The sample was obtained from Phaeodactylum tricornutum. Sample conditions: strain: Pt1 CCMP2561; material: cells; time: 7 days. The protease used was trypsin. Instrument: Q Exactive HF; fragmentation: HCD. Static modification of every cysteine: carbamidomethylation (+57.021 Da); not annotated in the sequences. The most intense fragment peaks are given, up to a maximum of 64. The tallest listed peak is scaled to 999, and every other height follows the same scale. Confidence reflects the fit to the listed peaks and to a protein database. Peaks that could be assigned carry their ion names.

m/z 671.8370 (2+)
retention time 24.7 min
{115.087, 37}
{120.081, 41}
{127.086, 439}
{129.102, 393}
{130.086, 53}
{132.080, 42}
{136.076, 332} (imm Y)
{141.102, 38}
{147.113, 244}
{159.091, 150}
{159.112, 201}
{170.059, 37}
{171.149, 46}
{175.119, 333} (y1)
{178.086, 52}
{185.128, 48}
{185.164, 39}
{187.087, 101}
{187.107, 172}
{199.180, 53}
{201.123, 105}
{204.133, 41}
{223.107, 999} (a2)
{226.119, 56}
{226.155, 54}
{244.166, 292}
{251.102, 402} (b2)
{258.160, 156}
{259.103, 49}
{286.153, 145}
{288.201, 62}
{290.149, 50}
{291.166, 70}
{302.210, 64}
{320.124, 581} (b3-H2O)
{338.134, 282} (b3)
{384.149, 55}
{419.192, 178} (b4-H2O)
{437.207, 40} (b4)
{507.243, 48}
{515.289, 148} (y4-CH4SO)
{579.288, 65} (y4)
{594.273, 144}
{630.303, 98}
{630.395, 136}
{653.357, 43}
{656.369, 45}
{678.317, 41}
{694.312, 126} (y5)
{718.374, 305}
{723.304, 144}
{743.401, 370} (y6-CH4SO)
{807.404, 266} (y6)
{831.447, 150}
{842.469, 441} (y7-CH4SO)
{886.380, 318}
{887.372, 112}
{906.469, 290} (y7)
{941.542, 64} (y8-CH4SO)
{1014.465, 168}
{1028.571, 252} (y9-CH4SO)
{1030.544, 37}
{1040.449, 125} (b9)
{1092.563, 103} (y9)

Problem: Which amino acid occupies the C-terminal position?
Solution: Arginine, written R.

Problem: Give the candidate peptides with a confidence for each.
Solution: SYSVVLDEM[Oxidation]KR
Est. probability: 99%